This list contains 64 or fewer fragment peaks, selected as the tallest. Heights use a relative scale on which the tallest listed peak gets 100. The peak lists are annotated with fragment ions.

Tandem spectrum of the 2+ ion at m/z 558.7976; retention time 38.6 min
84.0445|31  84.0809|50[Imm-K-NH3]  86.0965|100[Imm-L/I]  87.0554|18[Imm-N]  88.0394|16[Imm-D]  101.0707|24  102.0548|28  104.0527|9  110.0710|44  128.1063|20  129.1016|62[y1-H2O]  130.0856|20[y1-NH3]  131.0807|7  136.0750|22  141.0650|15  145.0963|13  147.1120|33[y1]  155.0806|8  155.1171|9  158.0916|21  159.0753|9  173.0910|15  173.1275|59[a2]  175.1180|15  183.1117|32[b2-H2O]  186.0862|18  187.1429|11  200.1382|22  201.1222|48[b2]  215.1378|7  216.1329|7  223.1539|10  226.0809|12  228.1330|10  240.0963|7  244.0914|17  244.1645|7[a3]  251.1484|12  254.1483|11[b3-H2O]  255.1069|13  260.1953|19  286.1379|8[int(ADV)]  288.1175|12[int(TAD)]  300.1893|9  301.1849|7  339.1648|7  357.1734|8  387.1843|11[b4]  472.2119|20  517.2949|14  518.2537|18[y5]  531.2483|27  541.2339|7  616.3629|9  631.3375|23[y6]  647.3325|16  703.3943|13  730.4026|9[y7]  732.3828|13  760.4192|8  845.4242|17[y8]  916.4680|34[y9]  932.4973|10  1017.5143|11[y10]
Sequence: VTADVINAADK
Confidence: confident
Competing matches: nothing close
Formula: C47H81N13O18; Share of listed intensity explained: 49%; Bonds covered: 7 of 10; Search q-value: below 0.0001; Protein match: D-3-phosphoglycerate dehydrogenase (PHGDH, A0A671YUI3); Residues: 59-69; Taxon: Sparus aurata; Order not shown by the fragments: N7-D10

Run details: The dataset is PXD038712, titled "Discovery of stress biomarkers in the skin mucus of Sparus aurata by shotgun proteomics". Organism: Sparus aurata. Sample conditions: material: skin mucus; treatment: hypoxia. The digestion used trypsin. The instrument used was Q Exactive.